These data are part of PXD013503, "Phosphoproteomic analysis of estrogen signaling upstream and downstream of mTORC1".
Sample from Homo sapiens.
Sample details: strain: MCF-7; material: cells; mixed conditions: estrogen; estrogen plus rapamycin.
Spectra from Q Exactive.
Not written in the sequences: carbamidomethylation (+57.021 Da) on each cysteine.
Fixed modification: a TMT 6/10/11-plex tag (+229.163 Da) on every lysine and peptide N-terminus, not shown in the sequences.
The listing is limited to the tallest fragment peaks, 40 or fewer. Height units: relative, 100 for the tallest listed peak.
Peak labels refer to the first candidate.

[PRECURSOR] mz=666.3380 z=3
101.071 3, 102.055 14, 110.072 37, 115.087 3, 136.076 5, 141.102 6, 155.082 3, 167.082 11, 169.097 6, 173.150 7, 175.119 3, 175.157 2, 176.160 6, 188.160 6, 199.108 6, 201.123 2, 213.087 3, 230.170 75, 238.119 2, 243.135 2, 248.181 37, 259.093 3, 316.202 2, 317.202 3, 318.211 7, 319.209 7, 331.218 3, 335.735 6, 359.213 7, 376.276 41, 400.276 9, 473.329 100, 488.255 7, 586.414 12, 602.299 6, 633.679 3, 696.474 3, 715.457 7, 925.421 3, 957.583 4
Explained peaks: y1 376.276; y2 473.329; y3 586.414; y4 715.457; y6 957.583; b1 359.213; b2 488.255; b3 602.299; a1 331.218; precursor-H3PO4^3 633.679; LE internal 243.135; EE internal 259.093; imm E 102.055; tag ion 230.170
Match: EENS(ph)RDLEELPK (prob. 99%)
Calculated monoisotopic mass: 1995.9920 Da
Error: +0.1 ppm
Explained intensity: 60%
Source protein: Biorientation of chromosomes in cell division protein 1-like 1 (BOD1L1, Q8NFC6)
Residues: 2812-2823
Species: Homo sapiens
Order not fixed by the main ion series: S4-D6, L7-E8